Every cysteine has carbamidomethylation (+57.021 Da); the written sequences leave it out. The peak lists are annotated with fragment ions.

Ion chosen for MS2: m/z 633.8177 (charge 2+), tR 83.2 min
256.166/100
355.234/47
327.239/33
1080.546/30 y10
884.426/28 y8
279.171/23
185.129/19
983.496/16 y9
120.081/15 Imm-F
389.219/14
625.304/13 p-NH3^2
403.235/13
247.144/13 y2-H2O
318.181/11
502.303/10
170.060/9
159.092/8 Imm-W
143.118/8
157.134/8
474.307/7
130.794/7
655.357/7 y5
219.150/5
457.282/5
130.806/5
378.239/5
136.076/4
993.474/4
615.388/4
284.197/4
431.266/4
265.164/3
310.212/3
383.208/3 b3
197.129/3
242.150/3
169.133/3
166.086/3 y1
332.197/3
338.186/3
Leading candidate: WPVGGDSRFVF
Probability: 99%
Elemental formula: C61H83N15O15 | Calculated mass: 1265.6193 Da | Explained intensity: 27% | Cleavages seen: 5 of 10 | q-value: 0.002 | Organism: Homo sapiens | Neutral mass: 1265.621 Da

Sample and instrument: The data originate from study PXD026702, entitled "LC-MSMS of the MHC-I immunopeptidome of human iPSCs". Sample species: Homo sapiens. Recorded for this sample: strain: Fibro-iPSC; material: cells; treatment: interferon gamma; dose: 40 ng/mL; time: 72 hours; extract: MHC class I immunoprecipitation (W6/32). The peptides were measured without protease digestion. The instrument in this experiment was Q Exactive HF.